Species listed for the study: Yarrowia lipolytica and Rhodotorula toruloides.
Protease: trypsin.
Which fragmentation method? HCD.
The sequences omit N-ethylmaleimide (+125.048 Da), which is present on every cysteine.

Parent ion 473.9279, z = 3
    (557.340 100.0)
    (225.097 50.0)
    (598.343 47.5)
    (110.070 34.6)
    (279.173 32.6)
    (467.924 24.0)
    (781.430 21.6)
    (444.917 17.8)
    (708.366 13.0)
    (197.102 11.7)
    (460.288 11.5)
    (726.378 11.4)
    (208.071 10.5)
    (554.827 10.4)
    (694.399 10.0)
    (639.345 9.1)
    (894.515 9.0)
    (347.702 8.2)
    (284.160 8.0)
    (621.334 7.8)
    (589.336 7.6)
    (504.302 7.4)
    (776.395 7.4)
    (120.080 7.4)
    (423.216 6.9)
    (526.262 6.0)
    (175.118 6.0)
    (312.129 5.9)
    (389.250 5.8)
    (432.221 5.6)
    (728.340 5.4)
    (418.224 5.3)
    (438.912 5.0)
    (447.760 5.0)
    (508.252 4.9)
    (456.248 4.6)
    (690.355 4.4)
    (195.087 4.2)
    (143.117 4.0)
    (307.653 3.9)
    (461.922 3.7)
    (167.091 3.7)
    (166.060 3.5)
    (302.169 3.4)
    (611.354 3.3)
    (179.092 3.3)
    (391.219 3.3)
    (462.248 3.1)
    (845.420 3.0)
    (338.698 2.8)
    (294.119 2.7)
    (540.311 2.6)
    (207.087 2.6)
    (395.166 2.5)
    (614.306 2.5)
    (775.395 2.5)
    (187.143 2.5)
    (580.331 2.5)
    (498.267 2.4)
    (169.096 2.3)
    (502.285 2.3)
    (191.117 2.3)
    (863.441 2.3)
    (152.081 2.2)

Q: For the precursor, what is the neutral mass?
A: M = (m/z − 1.00728) × 3 = 1418.762 Da.

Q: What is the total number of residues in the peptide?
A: Residue count: 13.

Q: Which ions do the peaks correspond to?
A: 175.118 y1 +R | 389.250 y3 +LT | 460.288 y4 +A | 557.340 y5 +P | 279.173 y5^2+ | 694.399 y6 +H | 347.702 y6^2+ | 781.430 y7 +S | 391.219 y7^2+ | 894.515 y8 +L | 447.760 y8^2+ | 504.302 y9^2+ +L | 554.827 y10^2+ +T | 598.343 y11^2+ +S | 444.917 y12^3+ +H | 225.097 b2 +SH | 312.129 b3 +S | 526.262 b5 +TL | 639.345 b6 +L | 726.378 b7 +S | 863.441 b8 +H | 432.221 b8^2+ | 540.311 y5-NH3 | 338.698 y6-H2O^2+ | 589.336 y11-H2O^2+ | 207.087 b2-H2O | 294.119 b3-H2O | 395.166 b4-H2O | 508.252 b5-H2O | 621.334 b6-H2O | 708.366 b7-H2O | 845.420 b8-H2O | 423.216 b8-H2O^2+ | 197.102 a2 | 498.267 a5 | 611.354 a6 | 467.924 precursor-H2O^3+ | 169.096 internal PA | 284.160 internal STL-H2O | 302.169 internal STL | 110.070 imm. H

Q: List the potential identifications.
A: SHSTLLSHPALTR (firm)